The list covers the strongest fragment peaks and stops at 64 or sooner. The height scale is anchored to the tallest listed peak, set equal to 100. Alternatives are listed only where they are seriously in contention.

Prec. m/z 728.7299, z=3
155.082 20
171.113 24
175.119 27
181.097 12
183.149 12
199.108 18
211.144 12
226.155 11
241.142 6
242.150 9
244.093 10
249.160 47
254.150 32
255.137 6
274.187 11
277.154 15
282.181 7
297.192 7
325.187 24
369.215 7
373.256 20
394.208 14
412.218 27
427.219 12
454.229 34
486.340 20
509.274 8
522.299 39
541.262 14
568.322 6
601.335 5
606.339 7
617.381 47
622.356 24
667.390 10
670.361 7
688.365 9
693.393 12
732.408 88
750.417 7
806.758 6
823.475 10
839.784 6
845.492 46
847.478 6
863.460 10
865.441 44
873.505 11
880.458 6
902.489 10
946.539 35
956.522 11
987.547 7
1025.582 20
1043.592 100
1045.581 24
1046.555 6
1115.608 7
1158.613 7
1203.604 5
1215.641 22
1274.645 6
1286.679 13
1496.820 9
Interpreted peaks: 155.08: int. PG, 171.11: int. VA, 175.12: y1, 181.10: int. PT-H2O, 183.15: int. PL-CO, 199.11: int. PT, 211.14: int. PL, 242.15: int. LAG, 244.09: int. AGD, 249.16: a2, 254.15: int. PGV, 274.19: y2, 277.15: b2, 282.18: int. PLA, 325.19: int. PGVA, 369.22: int. ASPL, 373.26: y3, 412.22: int. PGVAS, 427.22: int. DPTI, 454.23: int. PLAGD, 486.34: y4, 509.27: int. PGVASP, 522.30: y9 2+, 601.34: b6, 617.38: y5, 670.36: b7-H2O, 688.37: b7, 732.41: y6, 845.49: y7, 946.54: y8, 1025.58: y9-H2O, 1043.59: y9, 1158.61: y10, 1215.64: y11, 1286.68: y12, 1496.82: y14
Best candidate: LYPGVASPLAGDPTIDMIVVR
Assignment confidence: confident
Not ruled out: -
Modified residues: none | Calculated mass: 2183.1660 Da | Mass error: +0.8 ppm | Explained intensity: 74% | Bond coverage: 15 of 20 | Species: Frankia alni | Residues the ladder does not order: L1-Y2, P3-A6, P8-L9

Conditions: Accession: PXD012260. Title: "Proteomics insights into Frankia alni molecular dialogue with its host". The sample analysed here came from Frankia alni ACN14a. Sample details: strain: ACN14a. enzyme=trypsin. Mass spectrometer: Q Exactive.